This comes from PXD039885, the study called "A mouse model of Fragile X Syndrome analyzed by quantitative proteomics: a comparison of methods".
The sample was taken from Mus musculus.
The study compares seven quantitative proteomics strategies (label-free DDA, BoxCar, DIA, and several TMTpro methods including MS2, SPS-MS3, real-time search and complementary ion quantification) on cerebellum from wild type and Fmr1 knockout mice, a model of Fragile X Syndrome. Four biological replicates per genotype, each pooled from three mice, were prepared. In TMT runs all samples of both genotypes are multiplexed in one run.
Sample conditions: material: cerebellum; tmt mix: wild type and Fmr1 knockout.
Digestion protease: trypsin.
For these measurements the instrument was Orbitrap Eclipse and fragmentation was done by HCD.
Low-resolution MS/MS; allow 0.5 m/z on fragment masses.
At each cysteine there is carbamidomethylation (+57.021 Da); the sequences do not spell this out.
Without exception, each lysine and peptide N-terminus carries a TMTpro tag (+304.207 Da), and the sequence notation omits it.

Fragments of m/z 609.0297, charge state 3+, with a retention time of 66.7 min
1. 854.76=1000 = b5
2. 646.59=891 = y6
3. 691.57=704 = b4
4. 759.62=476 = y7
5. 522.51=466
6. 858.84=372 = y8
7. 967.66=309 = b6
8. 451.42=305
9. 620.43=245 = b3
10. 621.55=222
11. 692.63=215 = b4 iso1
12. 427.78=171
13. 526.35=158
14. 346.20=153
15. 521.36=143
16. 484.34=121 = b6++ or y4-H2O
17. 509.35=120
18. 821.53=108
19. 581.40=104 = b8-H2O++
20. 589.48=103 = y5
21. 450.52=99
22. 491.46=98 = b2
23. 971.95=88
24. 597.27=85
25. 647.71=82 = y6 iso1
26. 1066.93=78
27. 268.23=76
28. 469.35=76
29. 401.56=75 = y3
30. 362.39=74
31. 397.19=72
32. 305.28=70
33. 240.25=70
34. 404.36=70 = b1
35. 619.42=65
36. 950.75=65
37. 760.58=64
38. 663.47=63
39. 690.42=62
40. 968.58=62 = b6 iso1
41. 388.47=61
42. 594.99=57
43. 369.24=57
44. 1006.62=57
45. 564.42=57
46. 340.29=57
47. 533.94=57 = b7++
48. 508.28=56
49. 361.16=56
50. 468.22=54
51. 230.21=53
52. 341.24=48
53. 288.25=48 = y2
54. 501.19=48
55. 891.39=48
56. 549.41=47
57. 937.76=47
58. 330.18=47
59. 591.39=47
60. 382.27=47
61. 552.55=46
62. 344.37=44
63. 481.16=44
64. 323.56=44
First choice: VSEAYLVLGSTILR (0.99)
Elemental formula: C77[13C]7H142N18[15N]2O24 | Calculated monoisotopic mass: 1824.0681 Da | Precursor mass error: -0.5 ppm | Explained intensity: 55% | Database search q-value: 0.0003